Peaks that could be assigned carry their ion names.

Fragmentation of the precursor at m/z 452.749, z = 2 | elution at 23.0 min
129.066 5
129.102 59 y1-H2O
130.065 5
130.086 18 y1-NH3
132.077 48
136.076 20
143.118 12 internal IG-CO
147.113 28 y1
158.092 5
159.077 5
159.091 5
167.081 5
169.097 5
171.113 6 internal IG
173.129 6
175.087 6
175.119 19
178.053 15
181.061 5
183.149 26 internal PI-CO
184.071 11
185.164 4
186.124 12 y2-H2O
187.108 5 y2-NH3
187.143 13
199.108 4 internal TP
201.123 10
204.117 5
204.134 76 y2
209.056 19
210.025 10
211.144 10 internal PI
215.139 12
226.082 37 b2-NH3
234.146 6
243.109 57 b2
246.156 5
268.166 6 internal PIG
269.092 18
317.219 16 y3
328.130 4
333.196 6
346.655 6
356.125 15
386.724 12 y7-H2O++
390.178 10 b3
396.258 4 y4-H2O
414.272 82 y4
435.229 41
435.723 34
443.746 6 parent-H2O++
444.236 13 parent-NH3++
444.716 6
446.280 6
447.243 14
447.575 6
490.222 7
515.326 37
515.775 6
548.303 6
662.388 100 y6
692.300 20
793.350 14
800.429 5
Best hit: NQFTPIGK
Estimated confidence: 99%
Molecular formula: C41H65N11O12
Theoretical neutral mass: 903.4814 Da
Bond coverage: 6 of 7
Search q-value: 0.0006
Observed mass: 903.483 Da
Order taken from the database: N1-Q2

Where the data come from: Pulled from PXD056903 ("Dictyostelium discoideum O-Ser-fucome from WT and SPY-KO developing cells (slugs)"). Organism(s): Dictyostelium discoideum. The sample: strain: AX3; genotype: wild type; treatment: immunoprecipitation with anti-O-Ser-fucose antibody; extract: anti-FOS immunoprecipitate. The sample was digested using trypsin. Instrument: Q Exactive Plus (fragmentation by HCD).